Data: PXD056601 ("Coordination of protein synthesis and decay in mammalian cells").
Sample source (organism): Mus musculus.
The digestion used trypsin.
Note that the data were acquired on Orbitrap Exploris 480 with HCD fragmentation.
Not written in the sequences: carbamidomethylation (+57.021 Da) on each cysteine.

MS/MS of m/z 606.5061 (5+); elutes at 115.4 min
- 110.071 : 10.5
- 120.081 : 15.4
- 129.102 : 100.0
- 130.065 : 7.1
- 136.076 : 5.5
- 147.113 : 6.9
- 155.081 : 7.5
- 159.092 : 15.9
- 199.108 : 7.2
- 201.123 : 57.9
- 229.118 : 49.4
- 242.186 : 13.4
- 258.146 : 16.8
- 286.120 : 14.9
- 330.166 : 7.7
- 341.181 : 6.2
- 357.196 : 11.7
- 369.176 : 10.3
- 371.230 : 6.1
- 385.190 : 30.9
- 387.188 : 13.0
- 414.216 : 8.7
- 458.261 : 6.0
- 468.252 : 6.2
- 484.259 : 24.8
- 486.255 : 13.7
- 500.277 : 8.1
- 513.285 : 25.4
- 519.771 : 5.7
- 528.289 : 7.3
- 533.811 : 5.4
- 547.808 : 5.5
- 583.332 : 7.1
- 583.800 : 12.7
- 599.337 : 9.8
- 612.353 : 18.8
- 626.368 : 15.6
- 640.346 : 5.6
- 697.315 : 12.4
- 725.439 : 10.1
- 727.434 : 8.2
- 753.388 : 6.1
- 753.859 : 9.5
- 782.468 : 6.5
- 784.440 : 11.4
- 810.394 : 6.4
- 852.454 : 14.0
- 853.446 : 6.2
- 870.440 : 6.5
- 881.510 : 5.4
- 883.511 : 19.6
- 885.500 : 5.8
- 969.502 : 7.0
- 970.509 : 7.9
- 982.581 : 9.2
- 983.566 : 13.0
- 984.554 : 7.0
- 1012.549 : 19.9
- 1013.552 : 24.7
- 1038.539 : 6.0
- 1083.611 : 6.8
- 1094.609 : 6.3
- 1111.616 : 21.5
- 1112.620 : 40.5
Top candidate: SGVPEALRGEVWQLLAGCHNNDHLVEK (0.60)
Peak labels:
y1: 147.113
y12(2+): 697.315
y13(2+): 753.859
y14(2+): 810.394
b4: 341.181
y1-18: 129.102
y2-18: 258.146
b14-17(2+): 753.388
H immonium: 110.071
W immonium: 159.092